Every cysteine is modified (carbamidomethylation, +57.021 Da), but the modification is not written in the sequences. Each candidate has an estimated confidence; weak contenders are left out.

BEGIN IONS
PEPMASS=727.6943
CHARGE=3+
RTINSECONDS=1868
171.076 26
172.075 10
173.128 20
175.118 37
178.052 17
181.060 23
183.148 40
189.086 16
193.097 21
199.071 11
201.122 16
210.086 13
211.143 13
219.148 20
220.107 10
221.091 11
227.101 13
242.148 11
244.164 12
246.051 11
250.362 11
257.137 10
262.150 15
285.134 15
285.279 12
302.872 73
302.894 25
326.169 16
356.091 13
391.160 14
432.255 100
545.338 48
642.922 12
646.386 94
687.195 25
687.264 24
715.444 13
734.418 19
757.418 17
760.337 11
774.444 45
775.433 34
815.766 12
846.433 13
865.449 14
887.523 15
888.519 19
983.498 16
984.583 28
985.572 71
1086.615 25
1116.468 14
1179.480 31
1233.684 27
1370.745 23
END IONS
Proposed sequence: ESGYNM(ox)IHFTPLQ(deam)TLGLSR
Confidence in the match: very likely
Calculated mass: 2180.0572 Da
Error: +1.8 ppm
Bonds covered: 11 of 18
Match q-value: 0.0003
From protein: Glycogen debranching enzyme (Agl, F8VPN4)
Neutral mass: 2180.061 Da
Order not shown by the fragments: E1-I7, G16-L17
Fragment ions:
| m/z | ion |
|---|---|
| 173.128 | LS-CO internal |
| 175.118 | y1 |
| 183.148 | PL-CO internal |
| 189.086 | a2 |
| 193.097 | GY-CO internal |
| 199.071 | b2-H2O |
| 201.122 | LS internal |
| 211.143 | PL internal |
| 221.091 | GY internal |
| 262.150 | y2 |
| 285.134 | HF internal |
| 432.255 | y4 |
| 545.338 | y5 |
| 646.386 | y6 |
| 757.418 | y7-H2O |
| 775.433 | y7 |
| 888.519 | y8 |
| 985.572 | y9 |
| 1086.615 | y10 |
| 1179.480 | b10-NH3 |
| 1233.684 | y11 |
| 1370.745 | y12 |

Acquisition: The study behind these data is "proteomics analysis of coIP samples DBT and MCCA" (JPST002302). Material from Mus musculus was analysed. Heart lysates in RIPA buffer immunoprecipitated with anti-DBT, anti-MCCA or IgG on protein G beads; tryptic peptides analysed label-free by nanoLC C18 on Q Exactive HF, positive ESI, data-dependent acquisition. Conditions of this sample: genotype: wild type; treatment: anti-DBT antibody pull-down. Peptides were produced with trypsin as the protease. Method used for fragmentation: HCD.